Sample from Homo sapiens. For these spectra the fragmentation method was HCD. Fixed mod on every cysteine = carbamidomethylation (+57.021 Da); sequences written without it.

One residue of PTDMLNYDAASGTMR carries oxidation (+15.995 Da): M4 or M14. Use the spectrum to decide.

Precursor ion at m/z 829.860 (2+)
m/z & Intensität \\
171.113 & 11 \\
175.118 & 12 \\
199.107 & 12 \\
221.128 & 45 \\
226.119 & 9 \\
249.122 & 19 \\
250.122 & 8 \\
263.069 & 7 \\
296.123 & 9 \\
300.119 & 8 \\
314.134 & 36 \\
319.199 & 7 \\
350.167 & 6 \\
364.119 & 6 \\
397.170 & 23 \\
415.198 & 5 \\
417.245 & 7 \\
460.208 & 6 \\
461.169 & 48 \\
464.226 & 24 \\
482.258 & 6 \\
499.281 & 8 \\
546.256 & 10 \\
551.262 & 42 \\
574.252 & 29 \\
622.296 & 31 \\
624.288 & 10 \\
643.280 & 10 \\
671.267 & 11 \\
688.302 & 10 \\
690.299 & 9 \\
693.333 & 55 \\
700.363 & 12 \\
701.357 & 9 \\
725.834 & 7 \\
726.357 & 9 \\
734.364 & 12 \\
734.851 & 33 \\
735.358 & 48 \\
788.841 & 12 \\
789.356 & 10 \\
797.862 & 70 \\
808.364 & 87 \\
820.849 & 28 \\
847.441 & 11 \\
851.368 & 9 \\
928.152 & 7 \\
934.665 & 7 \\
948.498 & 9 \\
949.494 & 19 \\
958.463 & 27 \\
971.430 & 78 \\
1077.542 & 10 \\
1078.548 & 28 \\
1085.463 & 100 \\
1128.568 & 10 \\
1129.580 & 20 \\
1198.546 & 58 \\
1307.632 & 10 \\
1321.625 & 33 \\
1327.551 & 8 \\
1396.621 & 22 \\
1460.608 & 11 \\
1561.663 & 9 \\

PTDM[Oxidation]LNYDAASGTMR, modified at M4. Ion(s) y8 at 808.364, y9 at 971.430 and y10 at 1085.463: match for M4, no match for M14.

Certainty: secure, 99%
Annotated peaks: 171.11 -> a2, 175.12 -> y1, 199.11 -> b2, 263.07 -> int DM[Oxidation], 296.12 -> b3-18, 314.13 -> b3, 364.12 -> int TDM[Oxidation], 397.17 -> b4-64, 461.17 -> b4, 464.23 -> y4, 546.26 -> a5, 551.26 -> y5, 574.25 -> b5, 622.30 -> y6, 671.27 -> b6-17, 688.30 -> b6, 693.33 -> y7, 797.86 -> precursor-64(2+), 808.36 -> y8, 820.85 -> precursor-18(2+), 851.37 -> b7, 971.43 -> y9, 1085.46 -> y10, 1198.55 -> y11, 1396.62 -> y13-64, 1460.61 -> y13, 1561.66 -> y14